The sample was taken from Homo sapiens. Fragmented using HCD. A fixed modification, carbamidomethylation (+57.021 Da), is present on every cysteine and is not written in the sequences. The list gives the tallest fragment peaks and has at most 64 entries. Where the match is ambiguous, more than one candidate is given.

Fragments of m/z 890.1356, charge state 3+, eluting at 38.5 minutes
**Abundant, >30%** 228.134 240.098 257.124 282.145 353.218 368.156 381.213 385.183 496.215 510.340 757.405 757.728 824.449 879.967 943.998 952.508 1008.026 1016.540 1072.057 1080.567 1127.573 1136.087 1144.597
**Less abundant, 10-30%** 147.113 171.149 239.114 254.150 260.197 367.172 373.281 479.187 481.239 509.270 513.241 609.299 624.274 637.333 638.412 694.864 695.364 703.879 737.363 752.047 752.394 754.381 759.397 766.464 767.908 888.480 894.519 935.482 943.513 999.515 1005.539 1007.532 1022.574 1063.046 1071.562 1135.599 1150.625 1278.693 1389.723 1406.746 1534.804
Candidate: [Gln->pyro-Glu]-QAVVQQQQQLQQQQQQQQHLIK (confidence 99%)
Precursor mass error: +0.3 ppm; Intensity explained: 71%; From protein: Mediator of RNA polymerase II transcription subunit 15 (MED15, Q96RN5); Protein positions: 201-222; Precursor neutral mass: 2667.385 Da
Labelled peaks:
147.11  y1
228.13  internal VQ
254.15  a3
257.12  internal QQ
260.20  y2
282.15  b3
353.22  a4
373.28  y3
381.21  b4
385.18  internal QQQ
509.27  b5
510.34  y4
513.24  internal QQQQ
637.33  b6
695.36  y11-NH3 2+
703.88  y11 2+
759.40  y12-NH3 2+
766.46  y6
767.91  y12 2+
824.45  y13 2+
879.97  y14-NH3 2+
888.48  y14 2+
894.52  y7
944.00  y15-NH3 2+
952.51  y15 2+
1005.54  y8-NH3
1008.03  y16-NH3 2+
1016.54  y16 2+
1022.57  y8
1072.06  y17-NH3 2+
1080.57  y17 2+
1136.09  y18-NH3 2+
1144.60  y18 2+
1150.63  y9
1278.69  y10
1389.72  y11-NH3
1406.75  y11
1534.80  y12